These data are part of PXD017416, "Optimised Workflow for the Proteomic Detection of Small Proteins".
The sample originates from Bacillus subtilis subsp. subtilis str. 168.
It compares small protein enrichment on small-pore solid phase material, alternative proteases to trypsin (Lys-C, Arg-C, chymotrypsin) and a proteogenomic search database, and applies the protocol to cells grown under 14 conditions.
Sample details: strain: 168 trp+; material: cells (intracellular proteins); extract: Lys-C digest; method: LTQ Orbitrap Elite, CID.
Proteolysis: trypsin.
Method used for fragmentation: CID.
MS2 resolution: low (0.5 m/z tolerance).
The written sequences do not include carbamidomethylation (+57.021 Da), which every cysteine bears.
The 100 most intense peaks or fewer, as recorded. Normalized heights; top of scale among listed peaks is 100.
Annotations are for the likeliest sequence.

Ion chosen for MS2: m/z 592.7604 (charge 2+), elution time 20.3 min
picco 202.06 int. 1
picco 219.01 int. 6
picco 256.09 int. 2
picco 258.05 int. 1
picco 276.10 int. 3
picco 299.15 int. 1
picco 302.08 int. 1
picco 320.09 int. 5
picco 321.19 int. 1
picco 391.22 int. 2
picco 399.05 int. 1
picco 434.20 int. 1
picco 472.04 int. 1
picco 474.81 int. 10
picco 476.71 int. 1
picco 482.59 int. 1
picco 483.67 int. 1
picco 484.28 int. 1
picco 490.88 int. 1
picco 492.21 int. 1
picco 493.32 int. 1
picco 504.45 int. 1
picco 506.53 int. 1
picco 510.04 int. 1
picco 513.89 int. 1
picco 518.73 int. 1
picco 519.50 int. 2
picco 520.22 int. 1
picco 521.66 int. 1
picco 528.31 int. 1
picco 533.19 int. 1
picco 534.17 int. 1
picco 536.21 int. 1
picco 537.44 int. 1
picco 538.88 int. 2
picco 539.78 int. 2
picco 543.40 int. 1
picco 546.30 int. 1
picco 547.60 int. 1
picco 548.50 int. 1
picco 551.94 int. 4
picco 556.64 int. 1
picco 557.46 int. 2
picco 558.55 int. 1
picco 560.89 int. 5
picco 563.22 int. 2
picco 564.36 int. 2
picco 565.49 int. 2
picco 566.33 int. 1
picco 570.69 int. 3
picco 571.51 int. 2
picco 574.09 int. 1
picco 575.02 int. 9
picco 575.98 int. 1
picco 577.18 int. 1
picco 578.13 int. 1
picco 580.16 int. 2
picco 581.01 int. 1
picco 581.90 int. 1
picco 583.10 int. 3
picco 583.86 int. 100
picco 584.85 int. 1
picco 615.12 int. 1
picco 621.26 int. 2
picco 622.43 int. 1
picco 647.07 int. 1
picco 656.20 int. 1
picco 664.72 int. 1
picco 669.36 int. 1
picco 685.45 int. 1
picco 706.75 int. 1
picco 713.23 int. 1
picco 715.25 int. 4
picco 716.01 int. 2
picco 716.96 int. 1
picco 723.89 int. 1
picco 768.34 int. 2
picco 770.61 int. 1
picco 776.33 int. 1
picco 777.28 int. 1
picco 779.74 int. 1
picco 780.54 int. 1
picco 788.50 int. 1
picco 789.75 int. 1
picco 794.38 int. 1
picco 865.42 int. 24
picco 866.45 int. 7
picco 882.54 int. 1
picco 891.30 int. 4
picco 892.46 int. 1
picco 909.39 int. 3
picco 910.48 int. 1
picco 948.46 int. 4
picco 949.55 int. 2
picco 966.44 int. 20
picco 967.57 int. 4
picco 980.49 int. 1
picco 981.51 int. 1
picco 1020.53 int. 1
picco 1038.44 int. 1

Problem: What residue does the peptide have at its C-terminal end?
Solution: Lysine, symbol K.

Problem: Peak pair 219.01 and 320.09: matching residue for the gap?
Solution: The gap amounts to 101.08; the matching residue is threonine (T) at residue mass 101.05.

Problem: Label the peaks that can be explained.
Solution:
  583.86 p-H2O 2+
  865.42 y7
  966.44 y8
  474.81 y8-H2O 2+
  866.45 y7 isotope
  219.01 b2
  320.09 b3
  948.46 y8-H2O
  967.57 y8 isotope
  891.30 b8-H2O
  909.39 b8
  276.10 y2
  557.46 y9 2+
  391.22 y3
  621.26 y5
  949.55 y8-H2O isotope
  892.46 b8-H2O isotope
  910.48 b8 isotope
  622.43 y5 isotope

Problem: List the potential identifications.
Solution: AM[Oxidation]TPFTEDEK
Estimated confidence: almost certain
Competing matches: none close

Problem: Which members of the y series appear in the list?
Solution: y2, y3, y5, y7, y8 and y9.

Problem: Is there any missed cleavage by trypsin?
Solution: Missed cleavages: none.

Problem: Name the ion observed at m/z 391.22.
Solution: At m/z 391.22: y3, corresponding to the last 3 residues (DEK), charge 1+.

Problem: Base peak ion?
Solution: The annotation at m/z 583.86 is p-H2O 2+, which stands for the whole peptide after loss of water.